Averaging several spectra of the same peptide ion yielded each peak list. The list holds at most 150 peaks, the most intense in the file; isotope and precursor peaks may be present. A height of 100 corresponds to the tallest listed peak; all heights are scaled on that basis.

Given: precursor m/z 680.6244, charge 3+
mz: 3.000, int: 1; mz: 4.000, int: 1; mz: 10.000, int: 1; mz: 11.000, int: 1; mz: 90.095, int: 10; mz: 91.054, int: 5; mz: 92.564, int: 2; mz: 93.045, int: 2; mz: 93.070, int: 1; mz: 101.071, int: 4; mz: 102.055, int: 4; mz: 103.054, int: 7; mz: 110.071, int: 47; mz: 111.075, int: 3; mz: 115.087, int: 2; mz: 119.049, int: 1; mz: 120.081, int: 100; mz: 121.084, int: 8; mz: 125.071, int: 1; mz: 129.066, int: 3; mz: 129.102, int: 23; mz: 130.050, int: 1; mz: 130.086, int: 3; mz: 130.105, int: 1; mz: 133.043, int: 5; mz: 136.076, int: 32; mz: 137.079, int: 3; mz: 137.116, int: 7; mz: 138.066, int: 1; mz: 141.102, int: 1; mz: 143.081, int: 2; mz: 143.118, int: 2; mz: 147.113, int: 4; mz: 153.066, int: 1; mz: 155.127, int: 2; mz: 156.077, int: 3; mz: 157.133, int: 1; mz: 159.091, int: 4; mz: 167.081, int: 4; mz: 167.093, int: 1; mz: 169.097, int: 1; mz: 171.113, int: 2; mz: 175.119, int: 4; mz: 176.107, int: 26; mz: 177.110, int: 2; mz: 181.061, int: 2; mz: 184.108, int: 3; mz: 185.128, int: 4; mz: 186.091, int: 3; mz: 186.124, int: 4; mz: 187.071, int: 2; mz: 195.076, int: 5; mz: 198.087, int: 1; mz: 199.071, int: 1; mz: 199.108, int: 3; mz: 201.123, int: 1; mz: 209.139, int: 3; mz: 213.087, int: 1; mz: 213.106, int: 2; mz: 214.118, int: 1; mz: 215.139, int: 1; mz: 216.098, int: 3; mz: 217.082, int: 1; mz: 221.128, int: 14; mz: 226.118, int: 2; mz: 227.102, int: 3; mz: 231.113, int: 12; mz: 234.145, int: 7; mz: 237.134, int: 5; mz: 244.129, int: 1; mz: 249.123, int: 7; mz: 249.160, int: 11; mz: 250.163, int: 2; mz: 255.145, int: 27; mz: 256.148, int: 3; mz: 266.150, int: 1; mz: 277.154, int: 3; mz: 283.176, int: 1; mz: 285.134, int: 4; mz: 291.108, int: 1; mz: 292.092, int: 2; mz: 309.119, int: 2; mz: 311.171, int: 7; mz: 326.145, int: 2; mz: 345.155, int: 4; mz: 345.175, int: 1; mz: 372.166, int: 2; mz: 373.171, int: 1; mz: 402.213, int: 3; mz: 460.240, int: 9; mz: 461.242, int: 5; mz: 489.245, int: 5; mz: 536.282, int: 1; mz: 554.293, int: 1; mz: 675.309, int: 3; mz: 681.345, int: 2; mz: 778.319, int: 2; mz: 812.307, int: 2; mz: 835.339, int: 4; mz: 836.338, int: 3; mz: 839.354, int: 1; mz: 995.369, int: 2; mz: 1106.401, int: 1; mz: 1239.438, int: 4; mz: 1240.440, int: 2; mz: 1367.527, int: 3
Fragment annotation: {"255.145": "y2 +HV", "402.213": "y3 +F", "489.245": "y4 +S", "675.309": "y6 +GE", "778.319": "y7 +C", "835.339": "y8 +G", "995.369": "y9 +C[+57.0215]", "1239.438": "y11 +DE", "1367.527": "y12 +K", "839.354": "y15++ +PNV", "249.123": "b2 +FT", "237.134": "y2-H2O", "1106.401": "y10-H2O", "231.113": "b2-H2O", "345.155": "b3-H2O", "221.128": "a2", "186.124": "internal NV-CO", "187.071": "internal GE", "198.087": "internal TN-H2O", "199.071": "internal ES-H2O", "214.118": "internal NV", "216.098": "internal TN", "217.082": "internal ES", "244.129": "internal KD", "285.134": "internal FH", "311.171": "internal PNV", "326.145": "internal NPN", "372.166": "internal SFH", "373.171": "internal KDE", "554.293": "internal PNVKD", "102.055": "imm E", "110.071": "imm H", "120.081": "imm F", "133.043": "imm C(cam)", "111.075": "imm H isotope", "121.084": "imm F isotope", "256.148": "y2 isotope", "836.338": "y8 isotope", "1240.440": "y11 isotope"}
Peptide: FTNPNVKDEC[+57.0215]GCGESFHV
Confidence: 99%
Modified residues: carbamidomethylation on C10; Chemical formula: C86H126N24O30S2; Cleavages seen: 11 of 17; Source protein: Iron-binding protein IscA (iscA, P0AAC8)

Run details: Sampled organism(s): Escherichia coli. Fragmentation was carried out by HCD.